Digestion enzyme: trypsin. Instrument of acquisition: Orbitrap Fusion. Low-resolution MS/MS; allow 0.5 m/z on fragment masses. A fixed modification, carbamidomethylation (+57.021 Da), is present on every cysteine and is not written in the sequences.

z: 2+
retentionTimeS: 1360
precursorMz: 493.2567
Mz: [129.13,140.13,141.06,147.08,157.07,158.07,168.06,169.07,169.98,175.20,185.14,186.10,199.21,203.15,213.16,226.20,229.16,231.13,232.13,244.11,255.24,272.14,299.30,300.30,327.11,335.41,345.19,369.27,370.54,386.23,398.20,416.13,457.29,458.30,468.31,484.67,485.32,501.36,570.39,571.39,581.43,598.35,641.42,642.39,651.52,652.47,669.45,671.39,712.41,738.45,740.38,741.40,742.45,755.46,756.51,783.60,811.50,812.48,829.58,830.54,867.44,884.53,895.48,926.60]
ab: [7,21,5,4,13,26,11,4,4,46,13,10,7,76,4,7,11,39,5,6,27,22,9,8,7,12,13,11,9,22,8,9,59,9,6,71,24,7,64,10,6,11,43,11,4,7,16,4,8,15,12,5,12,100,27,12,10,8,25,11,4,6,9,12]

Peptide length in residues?
9 residues in total.

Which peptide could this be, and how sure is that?
TENALANPR
Reliability: 99%
Other candidates: -

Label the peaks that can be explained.
y(7): 755.46
a(2): 203.15
prec-18^2+: 484.67
y(5): 570.39
y(4): 457.29
y(1): 175.20
y(6): 641.42
b(2): 231.13
y(2)-17: 255.24
y(7) isotope: 756.51
y(1)-17: 158.07
y(2): 272.14
y(3): 386.23
y(7)-17: 738.45
y(1)-18: 157.07
b(3): 345.19
y(4)^2+: 229.16
y(3)-17: 369.27
y(6) isotope: 642.39
b(8): 811.50
y(5) isotope: 571.39
b(4): 416.13
y(4) isotope: 458.30
b(4)-18: 398.20
b(3)-18: 327.11
a(5): 501.36
y(8): 884.53
b(2)-18: 213.16
y(8)-17: 867.44

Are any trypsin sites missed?
None present.

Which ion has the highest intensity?
The m/z 755.46 peak is y(7), meaning the last 7 residues (NALANPR), charge 1+.

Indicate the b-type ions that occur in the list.
b2, b3, b4 and b8.

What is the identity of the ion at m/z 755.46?
What appears at m/z 755.46 is y(7), namely the last 7 residues (NALANPR), charge 1+.